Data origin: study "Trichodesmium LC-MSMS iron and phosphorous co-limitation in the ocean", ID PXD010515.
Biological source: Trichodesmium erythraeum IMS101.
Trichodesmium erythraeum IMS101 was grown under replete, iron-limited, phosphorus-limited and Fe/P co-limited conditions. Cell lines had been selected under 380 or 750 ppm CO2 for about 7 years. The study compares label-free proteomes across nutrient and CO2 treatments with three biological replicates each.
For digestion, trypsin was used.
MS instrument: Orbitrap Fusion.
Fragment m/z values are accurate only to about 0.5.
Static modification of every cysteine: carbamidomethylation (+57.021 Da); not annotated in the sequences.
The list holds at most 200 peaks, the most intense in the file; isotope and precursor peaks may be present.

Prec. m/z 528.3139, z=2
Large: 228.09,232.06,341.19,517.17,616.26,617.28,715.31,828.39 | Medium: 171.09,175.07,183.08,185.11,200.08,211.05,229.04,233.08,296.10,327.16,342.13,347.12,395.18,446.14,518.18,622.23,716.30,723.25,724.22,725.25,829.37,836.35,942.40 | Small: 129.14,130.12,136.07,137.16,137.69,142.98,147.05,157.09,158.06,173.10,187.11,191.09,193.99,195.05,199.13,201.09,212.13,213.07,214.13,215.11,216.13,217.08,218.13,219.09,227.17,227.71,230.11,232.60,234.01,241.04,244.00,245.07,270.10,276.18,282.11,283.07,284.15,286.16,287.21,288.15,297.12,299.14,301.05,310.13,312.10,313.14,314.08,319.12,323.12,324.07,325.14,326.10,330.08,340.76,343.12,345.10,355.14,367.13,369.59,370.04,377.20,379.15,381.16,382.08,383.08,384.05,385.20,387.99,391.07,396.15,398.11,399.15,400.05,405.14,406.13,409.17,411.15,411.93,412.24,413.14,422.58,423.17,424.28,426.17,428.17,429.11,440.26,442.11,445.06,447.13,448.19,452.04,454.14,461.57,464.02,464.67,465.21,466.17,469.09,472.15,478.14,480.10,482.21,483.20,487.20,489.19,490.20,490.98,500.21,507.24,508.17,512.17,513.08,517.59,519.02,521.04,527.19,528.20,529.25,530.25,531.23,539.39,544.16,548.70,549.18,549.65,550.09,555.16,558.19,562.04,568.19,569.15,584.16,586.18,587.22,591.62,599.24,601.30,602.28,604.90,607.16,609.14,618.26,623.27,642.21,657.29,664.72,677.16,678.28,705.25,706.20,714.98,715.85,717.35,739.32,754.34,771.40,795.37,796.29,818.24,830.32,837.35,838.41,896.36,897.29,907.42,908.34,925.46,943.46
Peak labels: 175.07 -> y1 | 232.06 -> y2 | 347.12 -> y3 | 446.14 -> y4 | 517.17 -> y5 | 616.26 -> y6 | 715.31 -> y7 | 828.39 -> y8 | 942.40 -> y9 | 228.09 -> b2 | 341.19 -> b3 | 440.26 -> b4 | 158.06 -> y1-NH3 | 330.08 -> y3-NH3 | 428.17 -> y4-H2O | 429.11 -> y4-NH3 | 500.21 -> y5-NH3 | 599.24 -> y6-NH3 | 211.05 -> b2-NH3 | 324.07 -> b3-NH3 | 200.08 -> a2 | 313.14 -> a3 | 447.13 -> y4 iso1 | 617.28 -> y6 iso1 | 829.37 -> y8 iso1 | 943.46 -> y9 iso1
Candidate: LNLVVAVDGR (0.99)
Mods: none
Molecular formula: C46H82N14O14
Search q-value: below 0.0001
Protein: Pirin-like (Tery_0103, Q11A70)
Residues: 152-161
Protein's organism: Trichodesmium erythraeum
Measured neutral mass: 1054.613 Da
Residues the ladder does not order: none